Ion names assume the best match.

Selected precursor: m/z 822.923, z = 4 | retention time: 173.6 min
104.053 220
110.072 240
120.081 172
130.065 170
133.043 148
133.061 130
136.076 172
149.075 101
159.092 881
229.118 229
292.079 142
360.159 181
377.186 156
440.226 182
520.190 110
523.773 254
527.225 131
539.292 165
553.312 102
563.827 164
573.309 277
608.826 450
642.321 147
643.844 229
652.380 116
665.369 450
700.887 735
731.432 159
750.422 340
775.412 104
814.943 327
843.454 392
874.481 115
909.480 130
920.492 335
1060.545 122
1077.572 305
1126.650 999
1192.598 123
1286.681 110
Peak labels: y1 +N = 133.061; y4 +HVA = 440.226; y5 +L = 553.312; y6 +V = 652.380; y10 = 1077.572; y10 2+ = 539.292; y11 +D = 1192.598; b6 = 642.321; b9 +PVA = 909.480; b10 2+ +H = 523.773; b11 2+ +V = 573.309; b12 2+ +A = 608.826; b13 2+ +L = 665.369; b14 2+ +A = 700.887; b15 2+ +V = 750.422; b16 2+ +E = 814.943; b17 2+ +G = 843.454; b19 2+ +PG = 920.492; y10-NH3 = 1060.545; internal VE = 229.118; internal PGWAD = 527.225; H immonium = 110.072; W immonium = 159.092
Candidate sequences:
1. ARDDALPVAHVALAVEGPGWADPDNVVLHVAN - 99%
Modified residues: none
Elemental formula: C146H226N42O45
Matched intensity: 66%
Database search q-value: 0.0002
Neutral mass: 3287.663 Da
Termini: one end was not made by the enzyme

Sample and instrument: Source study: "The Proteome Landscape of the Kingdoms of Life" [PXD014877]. The sample: organism: Gallus gallus; fraction: high-pH fraction 7. Enzymatic digestion was performed using trypsin. Precursors were fragmented using HCD; instrument: Q Exactive.